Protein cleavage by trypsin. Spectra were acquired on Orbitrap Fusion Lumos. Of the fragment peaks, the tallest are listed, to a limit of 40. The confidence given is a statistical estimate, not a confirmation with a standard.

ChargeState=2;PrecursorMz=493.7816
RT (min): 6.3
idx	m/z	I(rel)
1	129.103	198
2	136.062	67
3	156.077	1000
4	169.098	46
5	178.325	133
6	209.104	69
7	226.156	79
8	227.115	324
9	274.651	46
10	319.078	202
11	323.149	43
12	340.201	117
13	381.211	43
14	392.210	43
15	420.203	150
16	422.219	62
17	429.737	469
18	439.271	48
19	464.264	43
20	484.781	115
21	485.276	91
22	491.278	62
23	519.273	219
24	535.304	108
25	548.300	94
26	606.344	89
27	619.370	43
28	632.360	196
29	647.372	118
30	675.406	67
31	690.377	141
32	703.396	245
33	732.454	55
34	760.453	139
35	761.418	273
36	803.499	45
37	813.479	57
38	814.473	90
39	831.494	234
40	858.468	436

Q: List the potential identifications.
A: KPAGGHVLAH - 99%

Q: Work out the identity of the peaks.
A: 156.077: y1 | 227.115: y2 | 340.201: y3 | 439.271: y4 | 690.377: y7 | 761.418: y8 | 381.211: y8(2+) | 858.468: y9 | 429.737: y9(2+) | 226.156: b2 | 548.300: b6 | 274.651: b6(2+) | 647.372: b7 | 760.453: b8 | 831.494: b9 | 209.104: y2-H2O | 813.479: b9-H2O | 814.473: b9-NH3 | 619.370: a7 | 803.499: a9 | 484.781: prec-H2O(2+) | 485.276: prec-NH3(2+) | 169.098: int PA | 323.149: int AGGH | 420.203: int PAGGH | 519.273: int PAGGHV

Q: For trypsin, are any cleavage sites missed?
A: Zero missed sites.

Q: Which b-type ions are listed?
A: b2, b6, b7, b8 and b9.

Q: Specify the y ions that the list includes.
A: y1, y2, y3, y4, y7, y8 and y9.